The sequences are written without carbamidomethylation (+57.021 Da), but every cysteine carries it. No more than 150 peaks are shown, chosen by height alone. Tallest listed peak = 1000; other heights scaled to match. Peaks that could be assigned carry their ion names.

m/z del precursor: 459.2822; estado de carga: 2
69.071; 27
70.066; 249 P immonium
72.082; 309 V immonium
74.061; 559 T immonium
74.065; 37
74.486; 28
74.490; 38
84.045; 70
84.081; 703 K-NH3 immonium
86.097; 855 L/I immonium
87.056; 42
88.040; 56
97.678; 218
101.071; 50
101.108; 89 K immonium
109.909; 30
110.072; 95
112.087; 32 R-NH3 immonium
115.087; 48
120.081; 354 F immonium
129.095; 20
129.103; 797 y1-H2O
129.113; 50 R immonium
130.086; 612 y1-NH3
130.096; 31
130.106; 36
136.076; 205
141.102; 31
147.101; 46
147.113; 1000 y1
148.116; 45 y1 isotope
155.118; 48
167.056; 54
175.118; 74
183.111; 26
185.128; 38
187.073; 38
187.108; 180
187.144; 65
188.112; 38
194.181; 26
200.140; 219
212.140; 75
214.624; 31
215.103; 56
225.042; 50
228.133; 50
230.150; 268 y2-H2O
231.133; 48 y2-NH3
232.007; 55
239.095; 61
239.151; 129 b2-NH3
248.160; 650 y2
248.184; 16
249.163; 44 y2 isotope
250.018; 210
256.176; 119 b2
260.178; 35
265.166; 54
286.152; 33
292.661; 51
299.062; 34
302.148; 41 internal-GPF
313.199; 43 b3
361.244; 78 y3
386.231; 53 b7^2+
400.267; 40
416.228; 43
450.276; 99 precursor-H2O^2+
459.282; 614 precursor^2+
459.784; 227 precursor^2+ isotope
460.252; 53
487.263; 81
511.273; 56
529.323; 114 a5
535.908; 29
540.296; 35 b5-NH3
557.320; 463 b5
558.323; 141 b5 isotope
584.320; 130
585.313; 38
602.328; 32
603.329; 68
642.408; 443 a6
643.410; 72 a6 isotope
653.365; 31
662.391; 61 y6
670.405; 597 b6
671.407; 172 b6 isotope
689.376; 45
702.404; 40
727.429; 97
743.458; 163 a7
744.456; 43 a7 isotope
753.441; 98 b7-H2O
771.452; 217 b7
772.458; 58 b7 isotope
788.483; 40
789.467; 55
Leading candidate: VRGPFLTK (confident, 99%)
Modified residues: none; Chemical formula: C43H72N12O10; Backbone bonds with an ion: 5 of 7; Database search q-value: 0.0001; Residues the ladder does not order: V1-R2, P4-F5

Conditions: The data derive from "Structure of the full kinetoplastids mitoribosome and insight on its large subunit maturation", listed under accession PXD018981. The study's record names Leishmania tarentolae and Trypanosoma cruzi cruzi. Cryo-EM study of mitoribosomes purified from the kinetoplastid parasites Leishmania tarentolae and Trypanosoma cruzi. Proteomics of the purified mitoribosome samples identifies their protein composition. The two species are analysed separately, without a treatment comparison. The proteins were cleaved with trypsin. Instrument = Q Exactive; fragmentation = HCD.